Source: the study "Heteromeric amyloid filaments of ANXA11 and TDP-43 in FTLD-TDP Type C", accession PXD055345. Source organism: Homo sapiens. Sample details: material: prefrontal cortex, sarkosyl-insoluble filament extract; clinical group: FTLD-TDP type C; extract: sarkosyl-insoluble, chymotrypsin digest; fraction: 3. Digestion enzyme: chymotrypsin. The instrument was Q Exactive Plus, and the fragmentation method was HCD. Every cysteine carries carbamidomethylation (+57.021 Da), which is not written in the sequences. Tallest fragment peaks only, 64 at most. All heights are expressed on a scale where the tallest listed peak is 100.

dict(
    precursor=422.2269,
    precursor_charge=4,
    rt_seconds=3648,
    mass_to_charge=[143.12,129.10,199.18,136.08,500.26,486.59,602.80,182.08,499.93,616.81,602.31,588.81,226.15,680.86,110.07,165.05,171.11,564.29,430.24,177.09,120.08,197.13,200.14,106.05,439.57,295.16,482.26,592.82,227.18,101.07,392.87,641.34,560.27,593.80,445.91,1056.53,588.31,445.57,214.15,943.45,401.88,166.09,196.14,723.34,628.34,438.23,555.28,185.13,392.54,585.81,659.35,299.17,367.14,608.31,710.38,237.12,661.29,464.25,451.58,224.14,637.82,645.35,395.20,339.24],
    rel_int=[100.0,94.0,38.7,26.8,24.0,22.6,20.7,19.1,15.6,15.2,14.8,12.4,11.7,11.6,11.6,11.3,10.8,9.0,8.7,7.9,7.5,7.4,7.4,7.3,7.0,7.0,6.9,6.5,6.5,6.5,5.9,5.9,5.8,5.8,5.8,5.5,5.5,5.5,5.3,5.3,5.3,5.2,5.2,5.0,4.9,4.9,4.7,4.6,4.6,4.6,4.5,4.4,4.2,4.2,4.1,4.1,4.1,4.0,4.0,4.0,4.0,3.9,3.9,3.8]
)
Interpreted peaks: Imm-Q = 101.07 | Imm-H = 110.07 | Imm-Y = 136.08 | a2 = 143.12 | b2 = 171.11 | y1 = 182.08 | y2 = 295.16 | b3 = 299.17 | int NDH = 367.14 | y6(2+) = 395.20 | y10(2+) = 637.82 | y5 = 661.29
Peptide call: GIQLKEIDKNDHLY
How sure: confident, 99%
Alternatives: nothing close
Bonds covered: 7 of 13
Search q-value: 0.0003
Organism: Homo sapiens
Precursor neutral mass: 1684.878 Da
Order not shown by the fragments: G1-I2, K5-D8, N10-H12